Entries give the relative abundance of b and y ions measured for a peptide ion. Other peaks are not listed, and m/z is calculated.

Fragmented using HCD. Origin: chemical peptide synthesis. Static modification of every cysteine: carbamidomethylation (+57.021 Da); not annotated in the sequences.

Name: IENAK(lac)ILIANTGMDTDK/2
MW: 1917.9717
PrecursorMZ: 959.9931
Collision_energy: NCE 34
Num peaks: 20
147.113 9 y1
243.134 43 b2
262.140 9 y2
357.177 46 b3
363.187 26 y3
428.214 40 b4
478.214 32 y4
609.255 17 y5
628.330 41 b5
666.276 44 y6
741.414 21 b6
767.324 43 y7
854.498 9 b7
881.367 49 y8
952.404 100 y9
1065.488 64 y10
1178.572 92 y11
1291.656 57 y12
1491.772 16 y13
1562.809 5 y14

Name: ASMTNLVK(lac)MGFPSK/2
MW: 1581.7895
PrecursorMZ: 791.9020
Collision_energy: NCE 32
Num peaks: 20
147.113 100 y1
159.076 52 b2
234.145 14 y2
290.117 9 b3
331.198 87 y3
391.165 10 b4
478.266 5 y4
483.260 1 y8++
505.208 2 b5
535.287 24 y5
666.328 8 y6
675.333 1 b12++
756.383 9 y13++
866.444 67 y7
965.512 42 y8
1078.597 12 y9
1105.538 1 b10
1192.639 24 y10
1293.687 18 y11
1424.728 7 y12

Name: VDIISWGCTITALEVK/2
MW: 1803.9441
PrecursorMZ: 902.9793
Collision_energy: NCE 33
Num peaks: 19
147.113 25 y1
215.103 41 b2
246.181 20 y2
328.187 86 b3
375.224 11 y3
441.271 8 b4
488.308 23 y4
528.303 8 b5
559.345 24 y5
660.393 38 y6
773.477 12 y7
874.524 16 y8
1032.482 4 b9
1034.555 24 y9
1091.577 100 y10
1145.566 3 b10
1277.656 46 y11
1364.688 97 y12
1477.772 14 y13

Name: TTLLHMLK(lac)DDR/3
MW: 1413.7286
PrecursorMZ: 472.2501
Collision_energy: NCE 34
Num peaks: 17
175.119 37 y1
203.103 17 b2
290.146 68 y2
303.148 3 y4++
359.690 1 y5++
405.173 17 y3
425.210 1 y6++
493.740 77 y7++
550.282 17 y8++
566.330 2 b5
605.289 32 y4
606.824 6 y9++
657.348 4 y10++
718.373 61 y5
849.413 100 y6
986.472 41 y7
1099.556 11 y8

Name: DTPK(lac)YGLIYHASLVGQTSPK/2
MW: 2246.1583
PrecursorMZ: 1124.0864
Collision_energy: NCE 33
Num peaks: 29
147.113 18 y1
244.166 82 y2
314.135 6 b3
331.198 24 y3
432.245 12 y4
514.251 21 b4
560.304 5 y5
562.807 5 y11++
617.325 62 y6
677.314 6 b5
716.394 19 y7
734.336 11 b6
785.933 5 y15++
829.478 10 y8
847.420 11 b7
867.465 16 y16++
916.510 32 y9
960.504 7 b8
987.547 47 y10
1016.049 36 y18++
1124.606 100 y11
1260.626 10 b10
1287.669 73 y12
1331.663 5 b11
1400.753 34 y13
1418.695 6 b12
1513.837 9 y14
1570.859 36 y15
1733.922 22 y16

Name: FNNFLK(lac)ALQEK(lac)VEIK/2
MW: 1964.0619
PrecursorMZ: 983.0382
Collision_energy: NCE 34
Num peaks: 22
147.113 25 y1
260.197 29 y2
262.119 100 b2
376.162 85 b3
389.239 25 y3
488.308 26 y4
523.230 29 b4
636.314 8 b5
688.424 34 y5
817.467 28 y6
836.430 5 b6
853.443 3 b13++
907.467 3 b7
945.525 35 y7
1020.551 2 b8
1058.609 50 y8
1129.646 86 y9
1277.652 3 b10
1329.762 66 y10
1442.846 31 y11
1589.915 5 y12
1703.958 3 y13

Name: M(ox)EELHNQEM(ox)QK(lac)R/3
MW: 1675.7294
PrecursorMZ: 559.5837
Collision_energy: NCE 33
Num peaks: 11
175.119 100 y1
375.235 35 y2
503.294 98 y3
511.240 31 y7++
579.770 61 y8++
636.312 34 y9++
650.329 72 y4
700.833 24 y10++
779.372 34 y5
907.430 42 y6
1021.473 30 y7

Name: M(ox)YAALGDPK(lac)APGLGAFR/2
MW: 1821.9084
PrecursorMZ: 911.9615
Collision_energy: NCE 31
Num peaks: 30
175.119 8 y1
311.106 46 b2
322.187 2 y2
382.143 59 b3
393.224 1 y3
450.246 11 y4
453.180 36 b4
494.782 1 y9++
543.309 9 y10++
566.264 9 b5
600.822 1 y11++
620.352 2 y6
623.286 2 b6
685.875 1 y13++
687.342 1 b13++
717.404 54 y7
721.394 1 y14++
738.313 7 b7
756.912 1 y15++
788.441 16 y8
988.557 3 y9
1035.482 1 b9
1085.610 100 y10
1106.519 1 b10
1200.637 10 y11
1257.659 35 y12
1370.743 14 y13
1373.677 1 b13
1441.780 11 y14
1512.817 5 y15

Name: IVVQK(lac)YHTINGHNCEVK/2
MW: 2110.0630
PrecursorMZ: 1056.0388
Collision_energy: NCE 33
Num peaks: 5
213.160 100 b2
440.287 22 b4
640.403 17 b5
940.525 19 b7
1041.573 18 b8

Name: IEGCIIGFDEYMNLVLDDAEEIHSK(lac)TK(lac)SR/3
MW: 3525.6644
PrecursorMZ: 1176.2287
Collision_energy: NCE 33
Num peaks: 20
175.119 68 y1
243.134 59 b2
262.151 22 y2
300.155 38 b3
494.265 19 y7++
563.315 42 y4
850.463 78 y6
936.471 18 y15++
987.522 100 y7
1050.034 30 y17++
1100.606 44 y8
1197.086 20 y19++
1229.648 32 y9
1358.691 30 y10
1421.166 42 y23++
1429.728 45 y11
1544.755 41 y12
1659.782 59 y13
1772.866 90 y14
1871.935 42 y15